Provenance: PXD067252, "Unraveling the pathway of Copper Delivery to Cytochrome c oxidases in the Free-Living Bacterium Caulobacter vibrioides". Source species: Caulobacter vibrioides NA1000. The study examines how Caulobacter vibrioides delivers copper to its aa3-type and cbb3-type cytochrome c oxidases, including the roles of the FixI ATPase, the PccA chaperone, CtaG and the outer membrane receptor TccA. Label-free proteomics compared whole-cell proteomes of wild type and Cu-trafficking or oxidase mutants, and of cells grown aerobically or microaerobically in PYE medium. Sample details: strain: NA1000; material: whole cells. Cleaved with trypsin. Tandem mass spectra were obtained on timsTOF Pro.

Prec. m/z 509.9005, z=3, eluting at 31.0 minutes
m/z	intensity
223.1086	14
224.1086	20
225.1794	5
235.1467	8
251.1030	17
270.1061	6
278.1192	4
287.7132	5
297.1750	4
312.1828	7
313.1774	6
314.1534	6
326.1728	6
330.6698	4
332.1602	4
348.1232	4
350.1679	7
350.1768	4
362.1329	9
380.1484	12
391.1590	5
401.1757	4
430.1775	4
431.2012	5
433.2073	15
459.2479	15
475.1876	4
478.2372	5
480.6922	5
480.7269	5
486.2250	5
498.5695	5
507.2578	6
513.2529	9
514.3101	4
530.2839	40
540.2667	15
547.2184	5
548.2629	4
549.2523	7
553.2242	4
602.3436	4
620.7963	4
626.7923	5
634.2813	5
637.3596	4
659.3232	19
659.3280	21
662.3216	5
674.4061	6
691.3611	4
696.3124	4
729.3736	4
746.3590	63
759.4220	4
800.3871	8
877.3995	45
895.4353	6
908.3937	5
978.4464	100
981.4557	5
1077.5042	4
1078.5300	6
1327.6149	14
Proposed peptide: AESYVTMSEAFHR 99%
PTMs: none
Intensity explained: 57%
Cleavages seen: 9 of 12
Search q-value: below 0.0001
Observed mass: 1526.680 Da
Stretches of unproven order: Y4-V5, F11-R13
What each peak is:
223.1086	14	internal SY-CO
224.1086	20	?
225.1794	5	?
235.1467	8	?
251.1030	17	internal SY
270.1061	6	b3-H2O
278.1192	4	?
287.7132	5	?
297.1750	4	?
312.1828	7	?
313.1774	6	?
314.1534	6	?
326.1728	6	?
330.6698	4	?
332.1602	4	?
348.1232	4	internal MSE
350.1679	7	?
350.1768	4	?
362.1329	9	internal ESY-H2O
380.1484	12	internal ESY
391.1590	5	?
401.1757	4	?
430.1775	4	?
431.2012	5	?
433.2073	15	?
459.2479	15	y3
475.1876	4	?
478.2372	5	?
480.6922	5	?
480.7269	5	y8-H2O²⁺
486.2250	5	y12³⁺
498.5695	5	?
507.2578	6	?
513.2529	9	y4-NH3
514.3101	4	?
530.2839	40	y4
540.2667	15	?
547.2184	5	?
548.2629	4	?
549.2523	7	?
553.2242	4	?
602.3436	4	?
620.7963	4	y10²⁺
626.7923	5	?
634.2813	5	?
637.3596	4	?
659.3232	19	?
659.3280	21	y5
662.3216	5	?
674.4061	6	?
691.3611	4	?
696.3124	4	?
729.3736	4	?
746.3590	63	y6
759.4220	4	?
800.3871	8	?
877.3995	45	y7
895.4353	6	?
908.3937	5	?
978.4464	100	y8
981.4557	5	?
1077.5042	4	?
1078.5300	6	?
1327.6149	14	y11